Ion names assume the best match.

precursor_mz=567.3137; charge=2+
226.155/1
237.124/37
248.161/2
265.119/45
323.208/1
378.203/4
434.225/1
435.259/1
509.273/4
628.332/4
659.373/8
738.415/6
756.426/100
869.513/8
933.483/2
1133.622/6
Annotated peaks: internal-PK (226.155) | a2 (237.124) | y2 (248.161) | b2 (265.119) | internal-PPK (323.208) | b3 (378.203) | y4 (434.225) | y8^2 (435.259) | internal-PPKGE (509.273) | y6 (659.373) | y7-18 (738.415) | y7 (756.426) | y8 (869.513) | parent (1133.622)
First choice: TYIPPKGETK, probability 99%
Modified residues: none | Formula: C52H84N12O16 | Intensity explained: 98% | Protein's organism: Mus musculus | Measured neutral mass: 1132.613 Da | Order taken from the database: T1-Y2, P5-K6, G7-E8, T9-K10

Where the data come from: The sample material stems from Mus musculus. Sample details: material: RNA pull-down eluate from differentiated neuronal cell lysate; extract: desthiobiotinylated RNA affinity purification. The protease here was trypsin. Tandem mass spectra were obtained on Q Exactive HF. Peaks come from MaxQuant's processed lists, in which most multiply charged fragments are given as 1+.